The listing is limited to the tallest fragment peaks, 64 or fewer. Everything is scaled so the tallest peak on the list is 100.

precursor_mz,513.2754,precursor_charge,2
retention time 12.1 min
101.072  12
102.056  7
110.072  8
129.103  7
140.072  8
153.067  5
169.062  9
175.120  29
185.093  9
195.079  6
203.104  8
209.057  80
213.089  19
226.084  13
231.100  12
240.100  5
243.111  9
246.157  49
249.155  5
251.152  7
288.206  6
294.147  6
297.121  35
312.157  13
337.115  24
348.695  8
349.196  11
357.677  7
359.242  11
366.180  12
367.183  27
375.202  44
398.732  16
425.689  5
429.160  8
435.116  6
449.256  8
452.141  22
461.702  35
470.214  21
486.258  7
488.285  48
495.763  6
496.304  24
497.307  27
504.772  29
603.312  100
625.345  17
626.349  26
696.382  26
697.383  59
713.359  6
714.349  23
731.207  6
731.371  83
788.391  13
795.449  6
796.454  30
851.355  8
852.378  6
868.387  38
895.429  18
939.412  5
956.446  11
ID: ETVAEHALR (99%)
Share of listed intensity explained: 15% | Backbone bonds with an ion: 7 of 8 | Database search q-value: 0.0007 | Order not shown by the fragments: E1-T2
Marked peaks: 102.06 -> a(1), 110.07 -> immonium H, 175.12 -> y(1), 203.10 -> a(2), 213.09 -> b(2)-H2O, 231.10 -> b(2), 288.21 -> y(2), 312.16 -> b(3)-H2O, 348.70 -> y(6)^2, 359.24 -> y(3), 496.30 -> y(4), 625.35 -> y(5), 696.38 -> y(6), 795.45 -> y(7)

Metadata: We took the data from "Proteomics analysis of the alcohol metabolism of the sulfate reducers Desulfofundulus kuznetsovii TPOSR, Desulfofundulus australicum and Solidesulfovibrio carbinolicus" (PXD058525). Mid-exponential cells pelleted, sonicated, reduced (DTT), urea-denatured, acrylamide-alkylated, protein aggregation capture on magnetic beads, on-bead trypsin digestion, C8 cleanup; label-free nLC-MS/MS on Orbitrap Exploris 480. Sample conditions: material: cells; genotype: wild type; treatment: electron donor: methanol; dose: 20 mM; medium: sulfate basal medium with cobalt and vitamin B12; time: mid-exponential phase. Protein digestion was performed with trypsin. Measured on Orbitrap Exploris 480 (HCD).